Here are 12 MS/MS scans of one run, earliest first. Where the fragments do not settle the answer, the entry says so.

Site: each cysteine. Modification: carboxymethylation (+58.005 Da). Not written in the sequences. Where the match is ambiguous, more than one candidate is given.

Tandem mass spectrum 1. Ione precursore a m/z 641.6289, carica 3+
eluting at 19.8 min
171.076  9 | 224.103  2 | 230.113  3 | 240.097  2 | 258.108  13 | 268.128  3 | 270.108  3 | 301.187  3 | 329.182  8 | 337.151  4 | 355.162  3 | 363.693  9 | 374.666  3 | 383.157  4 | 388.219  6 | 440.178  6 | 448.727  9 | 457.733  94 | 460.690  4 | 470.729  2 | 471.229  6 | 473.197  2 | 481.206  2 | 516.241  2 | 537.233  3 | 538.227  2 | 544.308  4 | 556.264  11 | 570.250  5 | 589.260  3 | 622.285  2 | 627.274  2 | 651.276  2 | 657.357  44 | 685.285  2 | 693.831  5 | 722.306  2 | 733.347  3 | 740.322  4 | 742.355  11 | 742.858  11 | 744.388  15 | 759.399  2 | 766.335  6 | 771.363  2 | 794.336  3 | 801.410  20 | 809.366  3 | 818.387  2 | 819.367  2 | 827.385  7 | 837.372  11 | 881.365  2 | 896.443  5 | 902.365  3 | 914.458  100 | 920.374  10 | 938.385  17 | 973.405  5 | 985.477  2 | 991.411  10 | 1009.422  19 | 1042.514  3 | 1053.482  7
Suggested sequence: DGPP(+15.99)GPP(+15.99)GSSGAP(+15.99)GSP(+15.99)GVSGPK (likely)
Identified fragments: P(+15.99)G internal at 171.076, P(+15.99)GS-H2O internal at 240.097, P(+15.99)GS internal at 258.108, GPP(+15.99) internal at 268.128, b3 at 270.108, y3 at 301.187, y7^2 at 329.182, a4 at 355.162, y8-H2O^2 at 363.693, b4 at 383.157, y4 at 388.219, b5 at 440.178, y10-H2O^2 at 448.727, y10^2 at 457.733, P(+15.99)GSSGA internal at 473.197, b6 at 537.233, y6 at 544.308, y7 at 657.357, y16^2 at 693.831, y17-H2O^2 at 733.347, y17^2 at 742.355, y17^2 isotope at 742.858, y8 at 744.388, a9 at 766.335, b9 at 794.336, y9 at 801.410, y19-H2O^2 at 818.387, y19^2 at 827.385, b10 at 881.365, y10-H2O at 896.443, y10 at 914.458, b11-H2O at 920.374, b11 at 938.385, b12-H2O at 991.411, b12 at 1009.422, y12 at 1042.514

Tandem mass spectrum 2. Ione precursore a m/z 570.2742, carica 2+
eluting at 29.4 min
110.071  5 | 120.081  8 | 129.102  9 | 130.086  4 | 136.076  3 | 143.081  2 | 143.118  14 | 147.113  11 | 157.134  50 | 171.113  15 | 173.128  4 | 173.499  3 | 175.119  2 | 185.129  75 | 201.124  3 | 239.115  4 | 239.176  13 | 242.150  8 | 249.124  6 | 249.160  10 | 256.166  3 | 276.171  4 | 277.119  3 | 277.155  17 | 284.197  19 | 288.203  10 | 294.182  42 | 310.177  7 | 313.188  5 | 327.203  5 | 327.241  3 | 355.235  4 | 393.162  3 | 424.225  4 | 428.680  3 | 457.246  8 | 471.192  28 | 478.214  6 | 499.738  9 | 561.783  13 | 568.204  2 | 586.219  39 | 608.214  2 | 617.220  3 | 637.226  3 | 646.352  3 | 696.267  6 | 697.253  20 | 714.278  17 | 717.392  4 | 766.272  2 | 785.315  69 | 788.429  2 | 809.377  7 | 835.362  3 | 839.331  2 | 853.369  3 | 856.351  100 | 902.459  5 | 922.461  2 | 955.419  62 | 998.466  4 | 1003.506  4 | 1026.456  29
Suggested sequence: IAVAAQN(+0.98)CYK (near certain)
Mods: deamidation on N7
Chemical formula: C49H78N12O17S
Theoretical neutral mass: 1138.5329 Da
Precursor error: +0.9 ppm
Identified fragments: y1-H2O at 129.102, y1-NH3 at 130.086, Y immonium at 136.076, AA internal at 143.081, AV-CO internal at 143.118, y1 at 147.113, a2 at 157.134, AV internal at 171.113, b2 at 185.129, AVA internal at 242.150, b3 at 284.197, y2 at 310.177, AVAA internal at 313.188, a4 at 327.241, b4 at 355.235, y6^2 at 393.162, y7^2 at 428.680, y3 at 471.192, y8^2 at 478.214, y4-H2O at 568.204, y4 at 586.219, y5-NH3 at 697.253, y5 at 714.278, y6 at 785.315, y7-NH3 at 839.331, y7 at 856.351, y8 at 955.419, y9 at 1026.456

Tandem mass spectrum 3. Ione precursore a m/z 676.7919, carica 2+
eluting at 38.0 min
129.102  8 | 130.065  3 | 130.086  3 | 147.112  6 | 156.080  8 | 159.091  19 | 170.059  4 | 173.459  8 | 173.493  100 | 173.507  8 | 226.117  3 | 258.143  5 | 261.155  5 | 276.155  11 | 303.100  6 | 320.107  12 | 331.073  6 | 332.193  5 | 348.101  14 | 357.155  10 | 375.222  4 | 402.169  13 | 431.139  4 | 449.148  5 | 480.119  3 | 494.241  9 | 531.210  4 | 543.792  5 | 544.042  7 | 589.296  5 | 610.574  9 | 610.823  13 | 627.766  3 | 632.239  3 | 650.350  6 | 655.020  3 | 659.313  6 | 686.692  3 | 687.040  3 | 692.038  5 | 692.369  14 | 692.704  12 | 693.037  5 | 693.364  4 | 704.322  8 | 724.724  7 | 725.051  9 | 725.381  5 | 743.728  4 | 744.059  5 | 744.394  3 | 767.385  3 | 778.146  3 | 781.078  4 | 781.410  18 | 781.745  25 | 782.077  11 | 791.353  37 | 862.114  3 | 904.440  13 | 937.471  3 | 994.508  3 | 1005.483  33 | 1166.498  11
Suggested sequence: WCTISN(+0.98)QEANK (near certain)
Mods: deamidation on N6
Chemical formula: C56H85N15O22S
Theoretical neutral mass: 1351.5714 Da
Precursor error: -1.6 ppm
Identified fragments: y1-H2O at 129.102, y1-NH3 at 130.086, y1 at 147.112, W immonium at 159.091, y2 at 261.155, a2 at 320.107, y3 at 332.193, b2 at 348.101, b3-H2O at 431.139, b3 at 449.148, y9-H2O^2 at 494.241, y5 at 589.296, y6 at 704.322, y7 at 791.353, y8 at 904.440, y9 at 1005.483, y10 at 1166.498

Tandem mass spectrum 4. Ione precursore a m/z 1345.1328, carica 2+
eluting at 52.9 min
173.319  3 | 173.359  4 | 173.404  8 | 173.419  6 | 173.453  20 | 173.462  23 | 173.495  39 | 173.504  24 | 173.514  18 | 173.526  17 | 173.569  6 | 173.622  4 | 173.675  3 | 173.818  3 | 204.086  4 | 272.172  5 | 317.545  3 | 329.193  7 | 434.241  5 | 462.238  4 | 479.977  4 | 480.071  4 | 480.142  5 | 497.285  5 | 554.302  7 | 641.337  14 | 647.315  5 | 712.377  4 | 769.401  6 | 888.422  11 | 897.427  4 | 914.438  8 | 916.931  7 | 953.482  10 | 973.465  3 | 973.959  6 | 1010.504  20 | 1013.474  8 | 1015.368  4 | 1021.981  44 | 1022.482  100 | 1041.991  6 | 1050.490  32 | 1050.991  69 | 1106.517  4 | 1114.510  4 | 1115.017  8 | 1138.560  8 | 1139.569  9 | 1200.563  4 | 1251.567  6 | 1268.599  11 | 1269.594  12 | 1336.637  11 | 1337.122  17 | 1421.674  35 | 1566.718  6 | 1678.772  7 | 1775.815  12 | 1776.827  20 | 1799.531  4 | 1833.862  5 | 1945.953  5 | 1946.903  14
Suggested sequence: GFSGLQGPP(+15.99)GPP(+15.99)GSPGEQGPSGASGPAGPR (likely)
Identified fragments: y2 at 272.172, y3 at 329.193, a5 at 434.241, b5 at 462.238, y5 at 497.285, y6 at 554.302, y7 at 641.337, b7 at 647.315, y8 at 712.377, y9 at 769.401, y20^2 at 888.422, b10 at 914.438, y21^2 at 916.931, y11 at 953.482, y22^2 at 973.465, y22^2 isotope at 973.959, y12 at 1010.504, y23-NH3^2 at 1013.474, y23^2 at 1021.981, y23^2 isotope at 1022.482, y24-NH3^2 at 1041.991, y24^2 at 1050.490, y24^2 isotope at 1050.991, b12-H2O at 1106.517, y25^2 at 1114.510, y25^2 isotope at 1115.017, y13 at 1138.560, y13 isotope at 1139.569, b14-NH3 at 1251.567, b14 at 1268.599, b14 isotope at 1269.594, p-NH3^2 at 1336.637, y16 at 1421.674, y19 at 1678.772, y20 at 1775.815, y20 isotope at 1776.827, b20 at 1833.862

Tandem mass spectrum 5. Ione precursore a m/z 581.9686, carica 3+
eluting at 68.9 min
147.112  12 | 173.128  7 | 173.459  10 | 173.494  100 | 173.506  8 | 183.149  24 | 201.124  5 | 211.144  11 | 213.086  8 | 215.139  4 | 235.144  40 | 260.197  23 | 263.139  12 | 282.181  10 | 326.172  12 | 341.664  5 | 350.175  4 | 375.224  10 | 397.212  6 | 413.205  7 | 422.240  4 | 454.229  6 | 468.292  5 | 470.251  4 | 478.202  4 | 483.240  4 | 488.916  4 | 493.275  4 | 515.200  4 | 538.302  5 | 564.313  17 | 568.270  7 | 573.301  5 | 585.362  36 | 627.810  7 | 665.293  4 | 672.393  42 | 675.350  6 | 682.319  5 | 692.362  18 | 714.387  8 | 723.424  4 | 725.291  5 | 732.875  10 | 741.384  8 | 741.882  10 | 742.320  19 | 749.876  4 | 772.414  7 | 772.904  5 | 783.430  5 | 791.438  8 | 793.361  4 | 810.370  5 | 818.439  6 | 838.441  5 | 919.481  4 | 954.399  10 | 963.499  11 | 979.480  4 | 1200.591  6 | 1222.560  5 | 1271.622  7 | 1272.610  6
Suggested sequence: VYPIAN(+0.98)GNNQSPIDIK (likely); alternatively VYPIANGN(+0.98)NQSPIDIK (long shot); alternatively VYPIANGNN(+0.98)QSPIDIK (long shot)
Organism: Sus scrofa
Identified fragments, assuming the first: y1 at 147.112, a2 at 235.144, y2 at 260.197, b2 at 263.139, PIA internal at 282.181, PID internal at 326.172, y3 at 375.224, PIAN(+0.98) internal at 397.212, SPID internal at 413.205, PIAN(+0.98)G internal at 454.229, PIAN(+0.98)GN internal at 568.270, y5 at 585.362, y6 at 672.393, y14-NH3^2 at 732.875, y14^2 at 741.384, y14^2 isotope at 741.882, y7-NH3 at 783.430, y11 at 1200.591, y12 at 1271.622

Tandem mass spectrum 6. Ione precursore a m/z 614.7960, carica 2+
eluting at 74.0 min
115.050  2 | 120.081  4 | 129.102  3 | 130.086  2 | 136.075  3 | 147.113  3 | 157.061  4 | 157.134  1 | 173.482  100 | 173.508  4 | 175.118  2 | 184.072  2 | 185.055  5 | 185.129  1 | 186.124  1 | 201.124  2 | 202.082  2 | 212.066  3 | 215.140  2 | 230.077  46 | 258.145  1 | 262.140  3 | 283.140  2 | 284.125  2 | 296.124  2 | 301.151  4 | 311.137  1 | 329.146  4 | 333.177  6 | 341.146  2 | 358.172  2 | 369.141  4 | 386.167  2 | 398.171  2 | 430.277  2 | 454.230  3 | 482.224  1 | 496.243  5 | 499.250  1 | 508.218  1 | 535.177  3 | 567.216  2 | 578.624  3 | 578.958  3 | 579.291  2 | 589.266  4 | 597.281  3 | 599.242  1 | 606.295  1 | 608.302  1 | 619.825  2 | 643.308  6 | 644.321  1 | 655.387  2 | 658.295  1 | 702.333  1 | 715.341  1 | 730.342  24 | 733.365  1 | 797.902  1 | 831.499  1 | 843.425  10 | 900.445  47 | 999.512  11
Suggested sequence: NN(+0.98)VGLSFYADK (very likely); alternatively N(+0.98)NVGLSFYADK (long shot)
Mods: deamidation on N2
Chemical formula: C55H81N13O19
Theoretical neutral mass: 1227.5772 Da
Precursor error: +0.2 ppm
Identified fragments, assuming the first: F immonium at 120.081, y1-H2O at 129.102, y1-NH3 at 130.086, Y immonium at 136.075, y1 at 147.113, LS internal at 201.124, a2 at 202.082, b2-H2O at 212.066, b2 at 230.077, GLS internal at 258.145, y2 at 262.140, a3 at 301.151, b3-H2O at 311.137, b3 at 329.146, y3 at 333.177, a4 at 358.172, b4-NH3 at 369.141, b4 at 386.167, SFY internal at 398.171, b5-NH3 at 482.224, y4 at 496.243, b5 at 499.250, y5 at 643.308, b7-H2O at 715.341, y6 at 730.342, y7 at 843.425, y8 at 900.445, y9 at 999.512

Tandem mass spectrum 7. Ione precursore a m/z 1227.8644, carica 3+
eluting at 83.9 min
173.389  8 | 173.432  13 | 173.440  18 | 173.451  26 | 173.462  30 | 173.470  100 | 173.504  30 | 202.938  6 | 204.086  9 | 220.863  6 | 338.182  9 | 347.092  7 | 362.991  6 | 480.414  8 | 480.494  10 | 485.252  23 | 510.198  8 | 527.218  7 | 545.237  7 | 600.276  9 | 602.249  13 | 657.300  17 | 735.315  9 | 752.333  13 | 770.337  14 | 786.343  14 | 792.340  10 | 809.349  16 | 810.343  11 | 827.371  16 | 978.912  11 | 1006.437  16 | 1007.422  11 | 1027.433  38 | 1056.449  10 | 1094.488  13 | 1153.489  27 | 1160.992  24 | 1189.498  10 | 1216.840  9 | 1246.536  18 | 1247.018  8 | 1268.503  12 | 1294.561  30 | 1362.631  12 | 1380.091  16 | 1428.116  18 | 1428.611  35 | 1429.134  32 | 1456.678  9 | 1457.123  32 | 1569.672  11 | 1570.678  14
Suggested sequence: GSQGSQGPAGP(+15.99)PGPP(+15.99)GP(+15.99)PGPP(+15.99)GPSGGGYDFGYEGDFYR (long shot); alternatively GSQGSQGPAGPP(+15.99)GP(+15.99)PGP(+15.99)PGPP(+15.99)GPSGGGYDFGYEGDFYR (long shot); alternatively GSQGSQGPAGP(+15.99)PGP(+15.99)PGPP(+15.99)GPP(+15.99)GPSGGGYDFGYEGDFYR (long shot)
Identified fragments, assuming the first: y2 at 338.182, y3 at 485.252, b6-H2O at 527.218, b6 at 545.237, y4 at 600.276, b7 at 602.249, y5 at 657.300, b9-H2O at 752.333, b9 at 770.337, y6 at 786.343, b10-H2O at 809.349, b10-NH3 at 810.343, b10 at 827.371, y18^2 at 978.912, y8 at 1006.437, y19^2 at 1027.433, b13 at 1094.488, y9 at 1153.489, y22^2 at 1160.992, y23^2 at 1189.498, y10 at 1268.503, y25^2 at 1294.561, y28^2 at 1428.116, y28^2 isotope at 1428.611

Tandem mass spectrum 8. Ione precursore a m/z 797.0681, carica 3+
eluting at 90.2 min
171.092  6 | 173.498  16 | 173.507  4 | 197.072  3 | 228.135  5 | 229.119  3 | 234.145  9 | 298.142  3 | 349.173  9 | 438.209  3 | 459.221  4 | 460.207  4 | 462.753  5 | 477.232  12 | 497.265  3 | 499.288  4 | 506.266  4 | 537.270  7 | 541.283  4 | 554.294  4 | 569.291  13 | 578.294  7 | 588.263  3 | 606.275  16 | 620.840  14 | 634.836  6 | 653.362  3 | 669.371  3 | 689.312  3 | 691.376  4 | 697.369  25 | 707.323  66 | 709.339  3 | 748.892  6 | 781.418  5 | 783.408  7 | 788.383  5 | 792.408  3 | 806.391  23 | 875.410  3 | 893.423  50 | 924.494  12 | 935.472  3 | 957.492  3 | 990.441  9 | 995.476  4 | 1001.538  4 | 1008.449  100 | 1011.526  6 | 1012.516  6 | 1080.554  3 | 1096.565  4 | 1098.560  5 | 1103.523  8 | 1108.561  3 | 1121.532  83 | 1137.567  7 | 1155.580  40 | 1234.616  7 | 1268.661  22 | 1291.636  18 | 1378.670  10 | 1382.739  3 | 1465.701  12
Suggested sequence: no confident match

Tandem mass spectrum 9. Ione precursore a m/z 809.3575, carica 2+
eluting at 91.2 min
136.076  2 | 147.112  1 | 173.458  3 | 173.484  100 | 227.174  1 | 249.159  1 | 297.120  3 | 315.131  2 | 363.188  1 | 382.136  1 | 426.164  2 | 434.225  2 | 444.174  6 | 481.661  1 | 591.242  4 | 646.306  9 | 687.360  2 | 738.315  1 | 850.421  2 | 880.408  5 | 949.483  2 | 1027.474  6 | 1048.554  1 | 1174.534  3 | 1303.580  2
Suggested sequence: (+27.99)-TGQEFFAYPDASEK (likely); alternatively T(+27.99)GQEFFAYPDASEK (long shot)
Identified fragments, assuming the first: Y immonium at 136.076, y1 at 147.112, b3-H2O at 297.120, b3 at 315.131, y3 at 363.188, b4-H2O at 426.164, y4 at 434.225, b4 at 444.174, b5 at 591.242, y6 at 646.306, b6 at 738.315, y8 at 880.408, y9 at 1027.474, y10 at 1174.534, y11 at 1303.580

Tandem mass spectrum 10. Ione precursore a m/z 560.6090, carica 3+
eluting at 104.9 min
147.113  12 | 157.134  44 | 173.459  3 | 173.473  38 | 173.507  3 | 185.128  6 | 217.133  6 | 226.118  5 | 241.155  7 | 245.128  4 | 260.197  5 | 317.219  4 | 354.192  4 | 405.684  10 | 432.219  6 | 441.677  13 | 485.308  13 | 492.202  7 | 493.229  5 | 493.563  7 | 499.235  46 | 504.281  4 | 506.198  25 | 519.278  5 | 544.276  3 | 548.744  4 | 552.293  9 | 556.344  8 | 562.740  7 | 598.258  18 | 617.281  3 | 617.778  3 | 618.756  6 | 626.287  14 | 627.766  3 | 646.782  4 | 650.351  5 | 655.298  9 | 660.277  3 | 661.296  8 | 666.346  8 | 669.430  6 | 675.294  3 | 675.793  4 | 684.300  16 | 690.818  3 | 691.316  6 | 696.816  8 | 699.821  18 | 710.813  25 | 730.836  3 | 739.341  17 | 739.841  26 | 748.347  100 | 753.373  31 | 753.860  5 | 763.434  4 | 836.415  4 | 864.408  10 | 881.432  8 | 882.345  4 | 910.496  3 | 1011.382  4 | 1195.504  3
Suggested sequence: ALPFWNDEIAPQIK plus a calcium ion in place of two protons (+37.947 Da), site not determined (very likely)
Identified fragments: y1 at 147.113, a2 at 157.134, b2 at 185.128, PF-CO internal at 217.133, PQ internal at 226.118, PF internal at 245.128, y2 at 260.197, y4 at 485.308, y12^3 at 499.235, y5 at 556.344, y10-H2O^2 at 617.281, y10-NH3^2 at 617.778, y10^2 at 626.287, y6 at 669.430, y11-H2O^2 at 690.818, y11^2 at 699.821, y12-H2O^2 at 739.341, y12-NH3^2 at 739.841, y12^2 at 748.347, b7 at 882.345, b8 at 1011.382, b10 at 1195.504

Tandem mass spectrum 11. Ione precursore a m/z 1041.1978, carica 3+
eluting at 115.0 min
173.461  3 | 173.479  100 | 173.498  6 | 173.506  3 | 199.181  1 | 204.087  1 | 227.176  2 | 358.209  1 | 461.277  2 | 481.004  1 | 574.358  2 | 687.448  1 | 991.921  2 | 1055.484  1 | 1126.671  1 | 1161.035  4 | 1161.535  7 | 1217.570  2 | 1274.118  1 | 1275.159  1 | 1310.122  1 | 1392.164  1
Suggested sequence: LLIYAILPDGEVVGDSAKYEVENCLPNK picked at isotope +1 (toss-up)
Identified fragments: a2 at 199.181, b2 at 227.176, y3 at 358.209, b5 at 574.358, b6 at 687.448, y21^2 at 1161.035, y21^2 isotope at 1161.535, y22^2 at 1217.570, y23^2 at 1274.118

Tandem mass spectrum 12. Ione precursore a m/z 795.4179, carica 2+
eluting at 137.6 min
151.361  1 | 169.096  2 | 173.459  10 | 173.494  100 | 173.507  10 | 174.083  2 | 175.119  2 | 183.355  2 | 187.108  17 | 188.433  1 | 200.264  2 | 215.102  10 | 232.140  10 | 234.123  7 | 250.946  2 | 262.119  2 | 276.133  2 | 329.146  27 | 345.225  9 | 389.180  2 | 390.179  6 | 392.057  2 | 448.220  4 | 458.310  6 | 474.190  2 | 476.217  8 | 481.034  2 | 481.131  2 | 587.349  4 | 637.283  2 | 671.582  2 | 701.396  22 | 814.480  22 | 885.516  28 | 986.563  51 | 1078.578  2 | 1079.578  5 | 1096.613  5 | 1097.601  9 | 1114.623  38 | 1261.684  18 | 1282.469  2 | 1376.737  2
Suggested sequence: N(+0.98)VNFQTAINEILGR (very likely)
Mods: deamidation on N1
Chemical formula: C69H112N20O23
Theoretical neutral mass: 1588.8209 Da
Precursor error: +0.2 ppm
Identified fragments: y1 at 175.119, a2 at 187.108, b2 at 215.102, y2 at 232.140, NF-CO internal at 234.123, NF internal at 262.119, FQ internal at 276.133, b3 at 329.146, y3 at 345.225, NFQ internal at 390.179, a4 at 448.220, y4 at 458.310, b4 at 476.217, y5 at 587.349, y6 at 701.396, y7 at 814.480, y8 at 885.516, y9 at 986.563, y10-H2O at 1096.613, y10-NH3 at 1097.601, y10 at 1114.623, y11 at 1261.684

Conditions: The sample analysed here came from Sus scrofa. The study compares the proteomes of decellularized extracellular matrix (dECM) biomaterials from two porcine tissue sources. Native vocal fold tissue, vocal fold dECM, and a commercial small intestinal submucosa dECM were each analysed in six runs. The sample: material: vocal fold; treatment: native (not decellularized). Proteolysis: trypsin. Run on Orbitrap Fusion.